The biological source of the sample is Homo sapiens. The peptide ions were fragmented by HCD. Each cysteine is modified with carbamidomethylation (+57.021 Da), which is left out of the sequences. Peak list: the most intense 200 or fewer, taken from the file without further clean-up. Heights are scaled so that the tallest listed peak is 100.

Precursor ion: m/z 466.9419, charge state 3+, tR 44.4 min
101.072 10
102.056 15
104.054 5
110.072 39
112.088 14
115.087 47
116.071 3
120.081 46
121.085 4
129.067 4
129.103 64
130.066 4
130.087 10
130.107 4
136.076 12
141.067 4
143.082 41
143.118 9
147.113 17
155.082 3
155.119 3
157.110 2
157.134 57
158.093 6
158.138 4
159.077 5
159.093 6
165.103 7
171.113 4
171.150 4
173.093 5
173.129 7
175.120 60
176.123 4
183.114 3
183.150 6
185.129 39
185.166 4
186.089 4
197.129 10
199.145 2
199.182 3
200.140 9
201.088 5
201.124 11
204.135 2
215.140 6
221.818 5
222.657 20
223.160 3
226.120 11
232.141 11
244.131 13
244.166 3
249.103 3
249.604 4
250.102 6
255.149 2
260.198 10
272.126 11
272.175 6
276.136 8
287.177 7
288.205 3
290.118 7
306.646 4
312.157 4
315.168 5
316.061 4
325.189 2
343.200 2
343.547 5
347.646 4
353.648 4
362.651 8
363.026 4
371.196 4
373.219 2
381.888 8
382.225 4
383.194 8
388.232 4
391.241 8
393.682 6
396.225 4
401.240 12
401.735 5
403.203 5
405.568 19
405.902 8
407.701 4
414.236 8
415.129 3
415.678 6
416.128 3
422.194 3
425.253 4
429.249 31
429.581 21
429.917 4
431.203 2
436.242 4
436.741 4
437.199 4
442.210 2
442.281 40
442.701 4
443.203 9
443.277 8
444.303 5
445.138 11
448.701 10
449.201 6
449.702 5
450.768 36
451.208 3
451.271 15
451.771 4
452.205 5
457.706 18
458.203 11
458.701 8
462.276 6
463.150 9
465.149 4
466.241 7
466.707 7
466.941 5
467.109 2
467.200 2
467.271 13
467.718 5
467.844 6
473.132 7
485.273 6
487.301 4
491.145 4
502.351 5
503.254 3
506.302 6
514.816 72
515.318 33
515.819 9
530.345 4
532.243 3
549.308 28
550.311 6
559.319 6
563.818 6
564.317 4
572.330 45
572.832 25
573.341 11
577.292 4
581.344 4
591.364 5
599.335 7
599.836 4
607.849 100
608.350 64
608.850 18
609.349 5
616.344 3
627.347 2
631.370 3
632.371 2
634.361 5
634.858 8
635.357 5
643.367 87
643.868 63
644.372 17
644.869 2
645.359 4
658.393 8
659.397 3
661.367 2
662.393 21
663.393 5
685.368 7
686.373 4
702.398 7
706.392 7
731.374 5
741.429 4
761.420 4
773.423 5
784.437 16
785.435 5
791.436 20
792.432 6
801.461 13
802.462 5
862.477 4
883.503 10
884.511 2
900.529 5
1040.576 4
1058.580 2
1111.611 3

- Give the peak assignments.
  - 175.120: y_1
- 444.303: y_3
- 222.657: y_3^2
- 287.177: y_4^2
- 702.398: y_5
- 801.461: y_6
- 900.529: y_7
- 450.768: y_7^2
- 514.816: y_8^2
- 572.330: y_9^2
- 381.888: y_9^3
- 607.849: y_10^2
- 405.568: y_10^3
- 643.367: y_11^2
- 429.249: y_11^3
- 185.129: b_2
- 371.196: b_4
- 157.110: y_1-18
- 158.093: y_1-17
- 685.368: y_5-17
- 784.437: y_6-17
- 883.503: y_7-17
- 506.302: y_8-17^2
- 563.818: y_9-17^2
- 599.335: y_10-17^2
- 634.361: y_11-18^2
- 634.858: y_11-17^2
- 157.134: a_2
- 343.200: a_4
- 466.941: prec^3
- 115.087: int AA-28
- 143.082: int AA
- 171.150: int VV-28
- 199.145: int VV
- 244.131: int DK
- 315.168: int ADK
- 414.236: int ADKV
- 102.056: immonium E
- 112.088: immonium R-17
- 158.138: a_2 13C
- 176.123: y_1 13C
- 223.160: y_3^2 13C
- 382.225: y_9^3 13C
- 405.902: y_10^3 13C
- 429.581: y_11^3 13C
- 429.917: y_11^3 13C2
- 451.271: y_7^2 13C
- 451.771: y_7^2 13C2
- 515.318: y_8^2 13C
- 515.819: y_8^2 13C2
- 564.317: y_9-17^2 13C
- 572.832: y_9^2 13C
- 599.836: y_10-17^2 13C
- 608.350: y_10^2 13C
- 608.850: y_10^2 13C2
- 609.349: y_10^2 13C3
- 635.357: y_11-17^2 13C
- 643.868: y_11^2 13C
- 644.372: y_11^2 13C2
- 644.869: y_11^2 13C3
- 686.373: y_5-17 13C
- 785.435: y_6-17 13C
- 802.462: y_6 13C
- 884.511: y_7-17 13C

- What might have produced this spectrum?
  1) LAADKVVEEIRR (confidence 99%)